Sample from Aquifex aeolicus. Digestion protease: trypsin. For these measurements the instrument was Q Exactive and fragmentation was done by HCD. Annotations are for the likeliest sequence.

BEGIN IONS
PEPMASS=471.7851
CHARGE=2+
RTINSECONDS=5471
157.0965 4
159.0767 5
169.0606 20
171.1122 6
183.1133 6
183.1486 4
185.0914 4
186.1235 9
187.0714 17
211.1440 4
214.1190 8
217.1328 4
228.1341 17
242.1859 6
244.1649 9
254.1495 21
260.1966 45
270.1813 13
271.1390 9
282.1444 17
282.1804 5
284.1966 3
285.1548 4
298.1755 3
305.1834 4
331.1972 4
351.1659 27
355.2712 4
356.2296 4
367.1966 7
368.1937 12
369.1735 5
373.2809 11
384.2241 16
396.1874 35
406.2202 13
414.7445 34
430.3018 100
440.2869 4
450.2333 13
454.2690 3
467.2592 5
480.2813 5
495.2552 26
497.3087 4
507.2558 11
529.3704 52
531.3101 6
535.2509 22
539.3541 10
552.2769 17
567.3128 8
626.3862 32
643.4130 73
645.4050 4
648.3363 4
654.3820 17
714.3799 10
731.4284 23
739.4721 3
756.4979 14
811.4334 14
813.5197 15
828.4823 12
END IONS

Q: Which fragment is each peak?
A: internal-VG 157.0965, a2 159.0767, b2-H2O 169.0606, internal-GL 171.1122, internal-NV-CO 186.1235, b2 187.0714, internal-NV 214.1190, internal-LN 228.1341, y2-H2O 242.1859, y2 260.1966, internal-VGL 270.1813, internal-NVG 271.1390, b3-H2O 282.1444, internal-GLI 284.1966, internal-GLN 285.1548, y3-H2O 355.2712, y3 373.2809, internal-GLNV 384.2241, b4-H2O 396.1874, y4 430.3018, b5-H2O 495.2552, y5 529.3704, b6-H2O 552.2769, y6-NH3 626.3862, y6 643.4130, y7-NH3 739.4721, y7 756.4979, y8 813.5197

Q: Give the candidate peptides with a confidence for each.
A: {"EGLNVGLIK": "confident, 99%"}

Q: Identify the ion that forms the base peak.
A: m/z 430.3018: y4, the last 4 residues (GLIK), charge 1+.

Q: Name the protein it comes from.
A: Ferredoxin oxidoreductase alpha subunit (forA2, O67229), residues 299 to 307.